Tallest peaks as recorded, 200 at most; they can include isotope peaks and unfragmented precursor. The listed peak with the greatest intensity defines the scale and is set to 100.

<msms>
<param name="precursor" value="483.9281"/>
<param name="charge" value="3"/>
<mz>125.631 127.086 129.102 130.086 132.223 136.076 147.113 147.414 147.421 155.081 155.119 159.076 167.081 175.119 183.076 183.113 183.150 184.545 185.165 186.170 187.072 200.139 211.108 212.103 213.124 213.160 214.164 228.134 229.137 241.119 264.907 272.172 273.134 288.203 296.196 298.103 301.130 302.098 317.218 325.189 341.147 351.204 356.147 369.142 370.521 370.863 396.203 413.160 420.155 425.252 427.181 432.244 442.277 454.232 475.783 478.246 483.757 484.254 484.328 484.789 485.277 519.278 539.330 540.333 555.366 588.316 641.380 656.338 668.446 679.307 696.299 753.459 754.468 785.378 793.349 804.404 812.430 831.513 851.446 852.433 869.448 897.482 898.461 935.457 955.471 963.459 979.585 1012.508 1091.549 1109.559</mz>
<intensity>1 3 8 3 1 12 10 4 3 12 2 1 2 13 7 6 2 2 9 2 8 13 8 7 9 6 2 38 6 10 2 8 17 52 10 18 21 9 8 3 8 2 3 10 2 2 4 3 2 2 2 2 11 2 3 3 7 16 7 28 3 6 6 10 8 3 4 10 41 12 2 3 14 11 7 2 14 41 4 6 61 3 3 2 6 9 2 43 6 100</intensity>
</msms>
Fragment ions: 129.102 = y1-H2O | 130.086 = y1-NH3 | 147.113 = y1 | 200.139 = a2 | 211.108 = b2-NH3 | 212.103 = int. PGG | 228.134 = b2 | 229.137 = b2 13C | 317.218 = y3 | 325.189 = int. NIP | 432.244 = y4 | 454.232 = int. PGGLE | 478.246 = y9^2+ | 519.278 = y5 | 656.338 = y6 | 785.378 = y7 | 898.461 = y8 | 1012.508 = y10 | 1091.549 = y11-H2O | 1109.559 = y11
Possible identities:
1) INIPGGLEHSDGLK - almost certain
Mods: none | Molecular formula: C63H104N18O21 | Precursor mass error: +0.1 ppm | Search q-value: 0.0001 | Protein: Glutathione S-transferase 1-like (LOC113503312, A0A7E5WJU8) | Position in protein: 201-214 | Precursor neutral mass: 1448.762 Da | Residues the ladder does not order: I1-N2, G12-L13

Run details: Species listed for the study: Spodoptera frugiperda and Trichoplusia ni. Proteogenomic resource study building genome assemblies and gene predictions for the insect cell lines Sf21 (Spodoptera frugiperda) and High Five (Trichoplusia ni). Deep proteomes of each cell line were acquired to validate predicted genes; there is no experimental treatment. Sample conditions: strain: High Five; material: cells; extract: tryptic peptides, high pH reversed-phase prefractionated; method: MaxQuant Andromeda peak list, HCD FTMS. Digested with trypsin. Peaks come from MaxQuant's processed lists, in which most multiply charged fragments are given as 1+.